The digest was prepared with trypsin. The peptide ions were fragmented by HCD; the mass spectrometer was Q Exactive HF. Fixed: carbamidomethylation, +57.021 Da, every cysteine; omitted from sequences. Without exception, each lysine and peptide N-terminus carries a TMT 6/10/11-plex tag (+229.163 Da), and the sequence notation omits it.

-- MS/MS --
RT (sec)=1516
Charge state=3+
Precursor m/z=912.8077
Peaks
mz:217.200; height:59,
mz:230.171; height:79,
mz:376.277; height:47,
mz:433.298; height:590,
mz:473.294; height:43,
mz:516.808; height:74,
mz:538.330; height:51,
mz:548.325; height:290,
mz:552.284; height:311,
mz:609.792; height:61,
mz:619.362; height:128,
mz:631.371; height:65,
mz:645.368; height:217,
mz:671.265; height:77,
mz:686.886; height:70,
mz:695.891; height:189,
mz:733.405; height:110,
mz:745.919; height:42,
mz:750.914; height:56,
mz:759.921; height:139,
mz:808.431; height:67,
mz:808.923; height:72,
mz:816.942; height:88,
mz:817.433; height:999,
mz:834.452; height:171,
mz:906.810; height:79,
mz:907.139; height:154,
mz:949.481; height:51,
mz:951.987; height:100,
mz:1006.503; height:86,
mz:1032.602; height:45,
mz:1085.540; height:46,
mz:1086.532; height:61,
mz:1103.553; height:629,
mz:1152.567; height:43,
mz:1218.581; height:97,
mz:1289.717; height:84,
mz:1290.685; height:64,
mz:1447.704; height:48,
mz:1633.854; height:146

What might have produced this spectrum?
KTEQSAWTQDPGDTNAN[+0.9840]GK
Match probability: 0.99
Alternative assignments: none

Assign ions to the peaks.
cleaved tag (230.171), y_1 (376.277), y_2 (433.298), b_4²⁺ (473.294), b_5²⁺ (516.808), y_3 (548.325), y_9²⁺ (552.284), y_10²⁺ (609.792), y_4 (619.362), b_7²⁺ (645.368), b_8-H2O²⁺ (686.886), b_8²⁺ (695.891), y_5 (733.405), b_9-H2O²⁺ (750.914), b_9²⁺ (759.921), b_10-H2O²⁺ (808.431), b_10-NH3²⁺ (808.923), b_10²⁺ (817.433), y_6 (834.452), precursor-H2O³⁺ (906.810), precursor-NH3³⁺ (907.139), y_7 (949.481), b_13²⁺ (951.987), y_8 (1006.503), b_5 (1032.602), y_9-H2O (1085.540), y_9-NH3 (1086.532), y_9 (1103.553), b_17²⁺ (1152.567), y_10 (1218.581), b_7 (1289.717), b_10 (1633.854)

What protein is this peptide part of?
Protein LYRIC (Mtdh, Q9Z1W6), residues 315 to 333.

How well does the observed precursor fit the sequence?
The expected m/z is 912.8063, making the error +1.5 ppm.